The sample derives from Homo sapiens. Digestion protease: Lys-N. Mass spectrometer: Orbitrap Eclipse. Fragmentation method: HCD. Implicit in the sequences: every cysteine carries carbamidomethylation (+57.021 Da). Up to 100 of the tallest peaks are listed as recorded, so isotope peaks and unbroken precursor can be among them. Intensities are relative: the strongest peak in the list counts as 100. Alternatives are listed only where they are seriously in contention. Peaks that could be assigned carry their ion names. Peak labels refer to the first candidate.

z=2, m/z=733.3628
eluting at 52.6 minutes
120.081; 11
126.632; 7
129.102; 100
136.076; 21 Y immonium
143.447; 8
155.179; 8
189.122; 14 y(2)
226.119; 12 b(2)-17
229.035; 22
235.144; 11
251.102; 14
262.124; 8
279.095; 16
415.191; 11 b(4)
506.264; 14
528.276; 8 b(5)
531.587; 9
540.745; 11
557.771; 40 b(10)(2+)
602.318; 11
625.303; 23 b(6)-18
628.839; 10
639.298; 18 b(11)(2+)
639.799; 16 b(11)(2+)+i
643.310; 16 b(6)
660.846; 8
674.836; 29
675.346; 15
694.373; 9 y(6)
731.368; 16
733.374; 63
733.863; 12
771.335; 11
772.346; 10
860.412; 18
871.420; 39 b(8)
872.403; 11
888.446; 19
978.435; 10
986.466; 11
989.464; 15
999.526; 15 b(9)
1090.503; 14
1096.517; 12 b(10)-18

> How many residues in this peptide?
Peptide length = 13 residues.

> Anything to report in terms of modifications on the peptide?
No, there is none to report.

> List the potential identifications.
KNGDLDEVKDYVA
How sure: 99%

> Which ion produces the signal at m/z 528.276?
You are looking at b(5) at m/z 528.276, which corresponds to the first 5 residues (KNGDL), charge 1+.

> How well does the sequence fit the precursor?
m/z calculated: 733.3621. Resulting error: +1.0 ppm.